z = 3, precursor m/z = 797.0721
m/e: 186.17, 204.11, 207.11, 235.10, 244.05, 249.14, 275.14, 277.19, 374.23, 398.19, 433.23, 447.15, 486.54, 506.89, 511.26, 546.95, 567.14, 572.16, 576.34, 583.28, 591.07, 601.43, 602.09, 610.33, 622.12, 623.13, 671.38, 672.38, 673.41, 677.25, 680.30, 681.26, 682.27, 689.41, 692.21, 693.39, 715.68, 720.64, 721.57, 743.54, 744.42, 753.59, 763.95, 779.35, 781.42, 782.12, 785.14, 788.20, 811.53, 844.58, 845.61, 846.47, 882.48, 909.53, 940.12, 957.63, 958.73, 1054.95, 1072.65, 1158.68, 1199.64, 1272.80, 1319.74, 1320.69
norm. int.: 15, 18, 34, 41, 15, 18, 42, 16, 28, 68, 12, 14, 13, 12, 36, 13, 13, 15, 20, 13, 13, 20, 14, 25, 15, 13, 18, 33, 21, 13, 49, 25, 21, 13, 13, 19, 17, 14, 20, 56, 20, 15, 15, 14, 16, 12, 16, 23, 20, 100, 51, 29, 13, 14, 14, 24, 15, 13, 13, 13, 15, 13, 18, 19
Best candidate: AYYIVTENYNSNITAAQVVAGK (99%)
Precursor error: -0.7 ppm | Explained intensity: 49% | Bond coverage: 14 of 21 | From protein: Uncharacterized protein (Ccel_2529, B8I692) | Species: Ruminiclostridium cellulolyticum
Ions assigned:
  186.17 y2-H2O+
  204.11 y2+
  207.11 a2+
  235.10 b2+
  275.14 y3+
  374.23 y4+
  398.19 b3+
  511.26 b4+
  601.43 y6+
  610.33 b5+
  672.38 y7+
  693.39 b6-H2O+
  743.54 y8+
  744.42 y8+ iso1
  844.58 y9+
  845.61 y9+ iso1
  940.12 y18++
  957.63 y10+
  958.73 y10+ iso1
  1158.68 y12+
  1272.80 y13+

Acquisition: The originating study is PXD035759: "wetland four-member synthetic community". Sample details: organism: Ruminiclostridium cellulolyticum + Desulfovibrio vulgaris + Methanospirillum hungatei + Methanosaeta concilii; strain: H10 + Hildenborough + JF-1 + GP6; material: cells (quad-culture cell pellet); medium: modified VM medium with 10 g/L cellulose. Cleaved with trypsin. MS2 spectra: HCD, acquired on LTQ Orbitrap Elite. Expect fragment mass errors of up to 0.5 m/z.